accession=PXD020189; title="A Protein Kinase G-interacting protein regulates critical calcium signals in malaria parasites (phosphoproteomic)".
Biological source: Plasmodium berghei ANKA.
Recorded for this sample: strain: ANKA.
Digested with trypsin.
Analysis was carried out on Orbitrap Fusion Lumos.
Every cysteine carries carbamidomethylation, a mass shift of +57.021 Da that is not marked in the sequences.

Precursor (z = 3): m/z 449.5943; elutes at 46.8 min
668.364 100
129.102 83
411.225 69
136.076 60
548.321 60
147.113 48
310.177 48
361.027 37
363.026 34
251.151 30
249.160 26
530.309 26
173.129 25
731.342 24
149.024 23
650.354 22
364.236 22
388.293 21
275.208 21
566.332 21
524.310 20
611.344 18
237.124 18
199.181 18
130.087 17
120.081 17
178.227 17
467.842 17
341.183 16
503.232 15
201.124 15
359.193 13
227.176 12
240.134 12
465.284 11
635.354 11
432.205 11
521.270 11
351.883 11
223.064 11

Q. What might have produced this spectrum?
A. ILHTTIGSITYK
Certainty: 99%
Other candidates: none found

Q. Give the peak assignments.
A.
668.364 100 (y6)
129.102 83 (y1-H2O)
411.225 69 (y3)
136.076 60 (imm. Y)
548.321 60 (b5-H2O)
147.113 48 (y1)
310.177 48 (y2)
361.027 37 (unknown)
363.026 34 (unknown)
251.151 30 (internal LH)
249.160 26 (unknown)
530.309 26 (unknown)
173.129 25 (internal SI-CO)
731.342 24 (unknown)
149.024 23 (unknown)
650.354 22 (y6-H2O)
364.236 22 (b3)
388.293 21 (unknown)
275.208 21 (unknown)
566.332 21 (b5)
524.310 20 (y4)
611.344 18 (y5)
237.124 18 (unknown)
199.181 18 (a2)
130.087 17 (y1-NH3)
120.081 17 (unknown)
178.227 17 (unknown)
467.842 17 (unknown)
341.183 16 (unknown)
503.232 15 (unknown)
201.124 15 (internal SI)
359.193 13 (internal TIGS)
227.176 12 (b2)
240.134 12 (unknown)
465.284 11 (b4)
635.354 11 (unknown)
432.205 11 (unknown)
521.270 11 (unknown)
351.883 11 (unknown)
223.064 11 (unknown)

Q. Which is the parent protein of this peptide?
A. Transcription elongation factor SPT5 (PBANKA_0109200, A0A509ADX6), residues 662 to 673.

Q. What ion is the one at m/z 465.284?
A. The peak at m/z 465.284 comes from b4, that is, the first 4 residues (ILHT), charge 1+.

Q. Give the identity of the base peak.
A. m/z 668.364 = y6; the last 6 residues (GSITYK), charge 1+.

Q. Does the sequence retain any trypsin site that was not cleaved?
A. No missed cleavages.